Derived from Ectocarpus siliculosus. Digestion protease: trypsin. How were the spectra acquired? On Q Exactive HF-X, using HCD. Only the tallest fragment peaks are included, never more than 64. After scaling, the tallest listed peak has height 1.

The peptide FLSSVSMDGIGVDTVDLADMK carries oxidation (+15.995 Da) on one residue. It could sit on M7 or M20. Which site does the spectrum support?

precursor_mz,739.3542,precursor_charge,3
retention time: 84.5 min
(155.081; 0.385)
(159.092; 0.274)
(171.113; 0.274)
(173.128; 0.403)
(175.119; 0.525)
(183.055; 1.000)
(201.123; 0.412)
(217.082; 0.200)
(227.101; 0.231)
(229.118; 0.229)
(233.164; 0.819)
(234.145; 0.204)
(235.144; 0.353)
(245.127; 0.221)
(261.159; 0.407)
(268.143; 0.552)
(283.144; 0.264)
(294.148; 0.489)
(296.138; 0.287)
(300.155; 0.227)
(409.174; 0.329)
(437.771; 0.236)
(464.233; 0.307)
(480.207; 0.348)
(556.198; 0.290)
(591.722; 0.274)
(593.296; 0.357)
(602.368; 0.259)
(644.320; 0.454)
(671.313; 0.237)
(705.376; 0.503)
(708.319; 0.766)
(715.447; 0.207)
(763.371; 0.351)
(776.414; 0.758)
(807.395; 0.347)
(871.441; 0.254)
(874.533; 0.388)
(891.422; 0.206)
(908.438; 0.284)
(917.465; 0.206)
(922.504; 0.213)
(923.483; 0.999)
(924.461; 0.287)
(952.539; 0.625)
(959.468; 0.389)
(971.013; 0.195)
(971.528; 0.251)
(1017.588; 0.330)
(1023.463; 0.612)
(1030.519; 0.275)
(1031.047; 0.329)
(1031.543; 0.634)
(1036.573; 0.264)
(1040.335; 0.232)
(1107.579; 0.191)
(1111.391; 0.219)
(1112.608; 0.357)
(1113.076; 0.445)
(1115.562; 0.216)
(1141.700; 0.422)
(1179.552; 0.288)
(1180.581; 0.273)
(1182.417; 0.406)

The ions y2 at 294.148, y6 at 708.319 and y9 at 1023.463 fit M20 and not M7. The answer is M20, corresponding to FLSSVSMDGIGVDTVDLADM[Oxidation]K.

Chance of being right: 0.99
Peak identities: 233.164 a2 | 708.319 y6 | 1023.463 y9 | 294.148 y2 | 644.320 y6-CH4SO | 261.159 b2 | 959.468 y9-CH4SO | 593.296 y5 | 480.207 y4 | 807.395 y7 | 409.174 y3 | 1179.552 y11 | 908.438 y8 | 300.155 DLA internal | 1115.562 y11-CH4SO | 891.422 y17 2+
Likely also present: DM[Oxidation]HAM[Oxidation]SMFGAALFALQTESK (3+), giving 234.145 y2 | 464.233 y4 | 705.376 y6 | 776.414 y7 | 923.483 y8 | 1111.391 b10